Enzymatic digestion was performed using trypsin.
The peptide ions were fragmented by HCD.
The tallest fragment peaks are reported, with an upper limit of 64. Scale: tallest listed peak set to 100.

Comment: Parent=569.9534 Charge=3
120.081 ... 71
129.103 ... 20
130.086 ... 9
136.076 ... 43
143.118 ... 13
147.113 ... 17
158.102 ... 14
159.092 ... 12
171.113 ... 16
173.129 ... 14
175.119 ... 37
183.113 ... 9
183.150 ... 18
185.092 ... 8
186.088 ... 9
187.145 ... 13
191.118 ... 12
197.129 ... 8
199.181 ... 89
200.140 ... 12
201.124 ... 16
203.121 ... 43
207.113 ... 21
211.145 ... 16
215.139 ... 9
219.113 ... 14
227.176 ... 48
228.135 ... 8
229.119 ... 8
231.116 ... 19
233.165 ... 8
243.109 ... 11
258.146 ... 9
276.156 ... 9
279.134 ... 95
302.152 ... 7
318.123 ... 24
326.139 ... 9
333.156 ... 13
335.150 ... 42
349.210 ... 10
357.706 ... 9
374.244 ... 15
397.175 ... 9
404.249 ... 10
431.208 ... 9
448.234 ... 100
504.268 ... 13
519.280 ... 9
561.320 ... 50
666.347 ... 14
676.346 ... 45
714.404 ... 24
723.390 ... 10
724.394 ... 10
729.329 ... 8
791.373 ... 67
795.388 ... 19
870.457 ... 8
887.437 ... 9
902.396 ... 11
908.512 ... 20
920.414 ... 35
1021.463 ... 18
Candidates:
1. LLFANQTEDDILC(+57.02)R [0.99]
Molecular formula: C73H118N20O25S
Calculated mass: 1706.8298 Da
Precursor mass error: +5.0 ppm
Share of listed intensity explained: 53%
Order taken from the database: A4-Q6
What each peak is:
| m/z | ion |
|---|---|
| 175.119 | y1 |
| 335.150 | y2 |
| 448.234 | y3 |
| 561.320 | y4 |
| 676.346 | y5 |
| 791.373 | y6 |
| 920.414 | y7 |
| 1021.463 | y8 |
| 227.176 | b2 |
| 374.244 | b3 |
| 318.123 | y2-NH3 |
| 431.208 | y3-NH3 |
| 902.396 | y7-H2O |
| 199.181 | a2 |
| 186.088 | int. AN |
| 191.118 | int. FA-CO |
| 201.124 | int. DI-CO |
| 219.113 | int. FA |
| 229.119 | int. DI |
| 243.109 | int. NQ |
| 333.156 | int. FAN |
| 120.081 | imm. F |